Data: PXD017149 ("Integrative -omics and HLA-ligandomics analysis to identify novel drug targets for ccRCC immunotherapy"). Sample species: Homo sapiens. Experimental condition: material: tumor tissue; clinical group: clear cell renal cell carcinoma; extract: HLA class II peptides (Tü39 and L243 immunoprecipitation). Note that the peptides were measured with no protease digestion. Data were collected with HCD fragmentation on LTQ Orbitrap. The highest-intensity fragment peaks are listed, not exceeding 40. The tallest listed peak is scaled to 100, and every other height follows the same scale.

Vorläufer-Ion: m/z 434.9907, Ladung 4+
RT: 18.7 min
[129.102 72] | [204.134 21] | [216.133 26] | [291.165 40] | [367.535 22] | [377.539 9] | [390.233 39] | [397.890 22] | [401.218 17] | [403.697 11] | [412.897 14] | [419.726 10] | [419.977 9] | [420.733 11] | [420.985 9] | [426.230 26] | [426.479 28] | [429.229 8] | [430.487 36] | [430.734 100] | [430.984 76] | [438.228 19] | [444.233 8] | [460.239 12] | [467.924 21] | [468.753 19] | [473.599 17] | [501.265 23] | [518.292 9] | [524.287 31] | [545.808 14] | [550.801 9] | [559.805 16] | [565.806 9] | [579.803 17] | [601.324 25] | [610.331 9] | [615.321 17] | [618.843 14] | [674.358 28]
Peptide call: SNRYERLKATQVSKG
Match confidence: 99%
PTMs: none | Elemental formula: C73H125N25O24 | Monoisotopic mass: 1735.9329 Da | From protein: Gelsolin (GSN, P06396) | Residues: 232-246 | Organism: Homo sapiens | Precursor neutral mass: 1735.934 Da | Residues whose order the peaks leave open: S1-R6, K14-G15
Marked peaks: 204.134 y2, 216.133 SK internal, 291.165 y3, 390.233 y4, 403.697 b6^2, 430.487 p-18^4, 430.734 p-17^4, 430.984 p-17^4+i, 460.239 b7^2, 501.265 y5-17, 518.292 y5, 524.287 b8^2, 550.801 b9-18^2, 559.805 b9^2, 601.324 y6-18, 610.331 b10^2, 674.358 b11^2